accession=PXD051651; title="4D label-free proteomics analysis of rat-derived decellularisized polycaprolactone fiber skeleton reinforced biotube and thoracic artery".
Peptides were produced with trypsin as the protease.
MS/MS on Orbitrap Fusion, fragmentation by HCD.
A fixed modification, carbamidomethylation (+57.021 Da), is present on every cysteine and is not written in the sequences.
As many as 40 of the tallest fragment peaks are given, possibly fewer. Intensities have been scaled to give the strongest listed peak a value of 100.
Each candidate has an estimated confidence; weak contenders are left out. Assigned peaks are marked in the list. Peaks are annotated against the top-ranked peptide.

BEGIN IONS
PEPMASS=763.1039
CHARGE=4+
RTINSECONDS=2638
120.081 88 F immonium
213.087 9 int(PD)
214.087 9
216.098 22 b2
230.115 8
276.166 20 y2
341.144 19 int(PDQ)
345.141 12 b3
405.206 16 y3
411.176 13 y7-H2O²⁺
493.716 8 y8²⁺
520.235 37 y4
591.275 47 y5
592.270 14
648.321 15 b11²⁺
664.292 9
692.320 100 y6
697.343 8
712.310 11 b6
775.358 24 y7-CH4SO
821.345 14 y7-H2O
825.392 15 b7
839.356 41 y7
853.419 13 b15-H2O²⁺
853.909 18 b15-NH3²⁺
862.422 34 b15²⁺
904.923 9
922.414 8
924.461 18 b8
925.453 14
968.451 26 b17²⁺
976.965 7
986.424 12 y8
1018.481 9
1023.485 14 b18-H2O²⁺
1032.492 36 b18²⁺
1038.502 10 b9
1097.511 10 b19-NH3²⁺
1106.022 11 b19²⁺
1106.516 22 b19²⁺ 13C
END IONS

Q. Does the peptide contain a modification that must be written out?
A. Yes, this peptide has oxidation on M20.

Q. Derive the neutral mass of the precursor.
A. 3048.386 Da = 4 × (m/z − 1.00728).

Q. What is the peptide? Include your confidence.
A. SQEMVHLVNKEPTETPDQFM(ox)TADETR, confident

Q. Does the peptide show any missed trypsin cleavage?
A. The number of missed sites is 1: after K10.

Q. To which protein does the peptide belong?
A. CD44 antigen (Cd44, P26051), residues 467 to 492.

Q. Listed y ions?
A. y2, y3, y4, y5, y6, y7 and y8.